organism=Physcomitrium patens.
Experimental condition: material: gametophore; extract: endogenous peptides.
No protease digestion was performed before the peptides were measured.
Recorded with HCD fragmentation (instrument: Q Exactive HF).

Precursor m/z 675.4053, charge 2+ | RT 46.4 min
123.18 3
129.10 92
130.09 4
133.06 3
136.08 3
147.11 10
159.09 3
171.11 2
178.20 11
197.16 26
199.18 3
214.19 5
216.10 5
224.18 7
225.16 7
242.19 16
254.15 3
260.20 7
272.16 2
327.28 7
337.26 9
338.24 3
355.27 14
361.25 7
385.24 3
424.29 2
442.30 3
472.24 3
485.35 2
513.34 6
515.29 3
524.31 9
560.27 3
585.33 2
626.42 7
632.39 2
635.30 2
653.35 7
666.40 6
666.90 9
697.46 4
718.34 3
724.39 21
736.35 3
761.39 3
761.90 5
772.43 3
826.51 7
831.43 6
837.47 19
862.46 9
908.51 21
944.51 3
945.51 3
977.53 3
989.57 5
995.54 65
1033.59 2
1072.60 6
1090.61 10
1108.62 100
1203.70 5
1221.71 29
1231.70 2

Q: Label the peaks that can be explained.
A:
| m/z | ion |
|---|---|
| 129.10 | y1-18 |
| 130.09 | y1-17 |
| 136.08 | immonium Y |
| 147.11 | y1 |
| 214.19 | a2 |
| 224.18 | b2-18 |
| 225.16 | b2-17 |
| 242.19 | b2 |
| 254.15 | ISA-18 internal |
| 260.20 | y2 |
| 272.16 | ISA internal |
| 327.28 | a3 |
| 337.26 | b3-18 |
| 338.24 | b3-17 |
| 355.27 | b3 |
| 361.25 | y3 |
| 385.24 | IISA internal |
| 424.29 | b4-18 |
| 442.30 | b4 |
| 485.35 | a5 |
| 513.34 | b5 |
| 524.31 | y4 |
| 626.42 | b6 |
| 653.35 | y5 |
| 666.40 | parent-18^2 |
| 666.90 | parent-17^2 |
| 697.46 | b7 |
| 724.39 | y6 |
| 826.51 | b8 |
| 837.47 | y7 |
| 908.51 | y8 |
| 977.53 | y9-18 |
| 989.57 | b9 |
| 995.54 | y9 |
| 1072.60 | b10-18 |
| 1090.61 | b10 |
| 1108.62 | y10 |
| 1203.70 | b11 |
| 1221.71 | y11 |

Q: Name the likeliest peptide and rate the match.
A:
1. KIISAIAEYTIK - 0.99

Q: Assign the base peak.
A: m/z 1108.62 is y10: the last 10 residues (ISAIAEYTIK), charge 1+.

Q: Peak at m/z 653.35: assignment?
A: The annotation at m/z 653.35 is y5, which stands for the last 5 residues (EYTIK), charge 1+.

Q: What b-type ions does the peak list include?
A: b2, b3, b4, b5, b6, b7, b8, b9, b10 and b11.